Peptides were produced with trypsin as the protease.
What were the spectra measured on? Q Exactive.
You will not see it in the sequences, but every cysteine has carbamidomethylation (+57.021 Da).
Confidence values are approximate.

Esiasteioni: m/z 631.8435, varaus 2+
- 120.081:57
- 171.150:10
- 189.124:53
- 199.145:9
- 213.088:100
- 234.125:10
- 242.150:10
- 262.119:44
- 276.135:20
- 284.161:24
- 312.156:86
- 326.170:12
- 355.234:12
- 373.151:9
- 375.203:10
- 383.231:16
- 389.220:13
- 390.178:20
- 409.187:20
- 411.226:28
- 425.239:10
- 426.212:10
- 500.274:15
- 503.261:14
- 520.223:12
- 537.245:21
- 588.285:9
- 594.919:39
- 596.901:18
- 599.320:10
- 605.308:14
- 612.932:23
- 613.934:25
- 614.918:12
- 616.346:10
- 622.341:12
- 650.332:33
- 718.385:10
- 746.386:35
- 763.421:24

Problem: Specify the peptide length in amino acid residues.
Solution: Its length is 11 residues.

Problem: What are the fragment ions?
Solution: int PDV at 312.156, immonium F at 120.081, y2 at 189.124, b2 at 262.119, b6-NH3 at 746.386, b5 at 650.332, int PDVV at 411.226, b6 at 763.421, b4 at 537.245, b3 at 409.187, int NFQ at 390.178, y5 at 500.274, int NFQL at 503.261, int FQL at 389.220, a5 at 622.341, b4-NH3 at 520.223, int QLL at 355.234, int LPD at 326.170, a2 at 234.125, int LPDV at 425.239

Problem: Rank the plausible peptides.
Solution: FNFQLLPDVVA
ID confidence: very strong

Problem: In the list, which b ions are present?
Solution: b2, b3, b4, b5 and b6.